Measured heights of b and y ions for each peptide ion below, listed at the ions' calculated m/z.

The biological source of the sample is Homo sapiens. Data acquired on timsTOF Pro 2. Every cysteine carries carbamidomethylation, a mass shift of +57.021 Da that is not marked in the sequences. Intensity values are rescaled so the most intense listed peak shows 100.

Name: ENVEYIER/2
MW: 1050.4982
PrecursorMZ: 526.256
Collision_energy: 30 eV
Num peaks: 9
244.093 20 b(2)
304.162 27 y(2)
343.161 5 b(3)
417.246 28 y(3)
580.309 100 y(4)
709.352 41 y(5)
748.351 19 b(6)
808.420 42 y(6)
922.463 14 y(7)

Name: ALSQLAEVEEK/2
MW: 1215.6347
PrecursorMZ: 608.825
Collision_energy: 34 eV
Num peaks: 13
276.155 38 y(2)
400.219 53 b(4)
405.198 36 y(3)
504.266 61 y(4)
513.303 100 b(5)
584.340 38 b(6)
633.309 46 y(5)
704.346 100 y(6)
812.451 54 b(8)
817.430 74 y(7)
941.494 27 b(9)
945.489 11 y(8)
1032.521 37 y(9)

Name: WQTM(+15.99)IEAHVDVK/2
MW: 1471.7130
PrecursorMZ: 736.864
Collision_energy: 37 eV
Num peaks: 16
246.181 44 y(2)
315.145 100 b(2)
361.208 56 y(3)
416.193 21 b(3)
460.277 35 y(4)
563.228 43 b(4)
597.336 69 y(5)
668.373 63 y(6)
676.312 44 b(5)
797.415 48 y(7)
805.355 20 b(6)
876.392 12 b(7)
910.499 34 y(8)
1013.451 9 b(8)
1158.582 19 y(10)
1227.546 23 b(10)

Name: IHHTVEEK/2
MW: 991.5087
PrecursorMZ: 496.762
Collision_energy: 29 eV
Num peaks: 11
251.150 49 b(2)
276.155 72 y(2)
388.209 82 b(3)
405.198 39 y(3)
489.257 15 b(4)
504.266 32 y(4)
605.314 100 y(5)
717.368 50 b(6)
742.373 41 y(6)
846.410 54 b(7)
879.432 61 y(7)

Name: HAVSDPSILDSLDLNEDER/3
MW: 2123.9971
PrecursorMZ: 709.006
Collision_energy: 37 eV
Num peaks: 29
209.103 10 b(2)
304.162 40 y(2)
308.172 21 b(3)
347.661 15 b(7) 2+
388.183 25 y(6) 2+
395.204 21 b(4)
404.203 29 b(8) 2+
419.188 15 y(3)
445.696 16 y(7) 2+
460.745 36 b(9) 2+
510.231 89 b(5)
518.259 27 b(10) 2+
545.754 31 y(9) 2+
548.231 28 y(4)
561.775 25 b(11) 2+
607.283 13 b(6)
662.274 60 y(5)
694.315 100 b(7)
775.358 42 y(6)
789.394 33 b(15) 2+
807.400 62 b(8)
808.394 35 y(14) 2+
890.385 68 y(7)
920.484 22 b(9)
1003.469 11 y(8)
1035.510 23 b(10)
1090.501 24 y(9)
1122.543 12 b(11)
1205.528 12 y(10)

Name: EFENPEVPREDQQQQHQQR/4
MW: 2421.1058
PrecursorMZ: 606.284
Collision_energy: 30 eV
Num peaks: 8
431.236 45 y(3)
476.739 84 y(7) 2+
540.768 98 y(8) 2+
568.295 100 y(4)
789.380 96 y(12) 2+
903.435 49 y(14) 2+
952.471 98 y(7)
1080.529 27 y(8)

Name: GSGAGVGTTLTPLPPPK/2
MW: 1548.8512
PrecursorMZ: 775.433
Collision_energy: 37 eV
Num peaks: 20
244.166 47 y(2)
273.119 23 b(4)
330.141 68 b(5)
341.218 54 y(3)
429.209 88 b(6)
438.271 100 y(4)
486.231 39 b(7)
551.355 13 y(5)
587.278 36 b(8)
648.408 64 y(6)
688.326 46 b(9)
749.456 92 y(7)
801.410 25 b(10)
862.540 69 y(8)
902.458 35 b(11)
963.587 53 y(9)
1064.635 23 y(10)
1121.656 36 y(11)
1220.725 24 y(12)
1277.746 24 y(13)

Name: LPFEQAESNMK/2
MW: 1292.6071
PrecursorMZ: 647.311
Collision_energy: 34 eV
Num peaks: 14
358.213 35 b(3)
392.196 23 y(3)
479.228 46 y(4)
487.255 22 b(4)
608.271 10 y(5)
679.308 100 y(6)
686.351 23 b(6)
807.367 39 y(7)
815.393 47 b(7)
902.425 30 b(8)
936.409 8 y(8)
1016.468 36 b(9)
1083.478 42 y(9)
1180.530 10 y(10)

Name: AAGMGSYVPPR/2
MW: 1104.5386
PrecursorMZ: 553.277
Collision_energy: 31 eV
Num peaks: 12
272.172 57 y(2)
331.143 45 b(4)
369.224 81 y(3)
388.165 36 b(5)
468.293 48 y(4)
631.356 47 y(5)
638.260 42 b(7)
718.388 61 y(6)
775.410 100 y(7)
906.450 25 y(8)
931.434 41 b(10)
963.472 33 y(9)

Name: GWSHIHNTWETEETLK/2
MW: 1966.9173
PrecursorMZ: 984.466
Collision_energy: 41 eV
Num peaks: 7
361.245 49 y(3)
468.199 42 b(4)
490.287 100 y(4)
581.283 51 b(5)
718.342 40 b(6)
720.377 71 y(6)
832.385 44 b(7)

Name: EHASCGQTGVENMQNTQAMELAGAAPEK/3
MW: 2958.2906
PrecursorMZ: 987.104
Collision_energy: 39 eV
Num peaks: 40
373.208 50 y(3)
425.178 40 b(4)
444.245 47 y(4)
508.758 47 y(10) 2+
515.282 39 y(5)
572.304 72 y(6)
585.209 39 b(5)
635.759 51 b(12) 2+
642.230 32 b(6)
643.341 21 y(7)
658.829 64 y(13) 2+
701.280 66 b(13) 2+
715.851 62 y(14) 2+
756.425 100 y(8)
765.309 43 b(14) 2+
770.289 25 b(7)
779.880 53 y(15) 2+
822.331 70 b(15) 2+
845.400 78 y(16) 2+
871.336 24 b(8)
872.854 53 b(16) 2+
885.468 18 y(9)
902.422 34 y(17) 2+
928.358 9 b(9)
936.884 35 b(17) 2+
966.943 28 y(18) 2+
972.402 49 b(18) 2+
1016.508 91 y(10)
1027.426 22 b(10)
1037.922 61 b(19) 2+
1087.545 9 y(11)
1095.512 40 y(21) 2+
1102.444 39 b(20) 2+
1156.469 9 b(11)
1158.986 22 b(21) 2+
1188.052 21 y(23) 2+
1215.604 24 y(12)
1294.052 9 b(25) 2+
1316.651 26 y(13)
1430.694 26 y(14)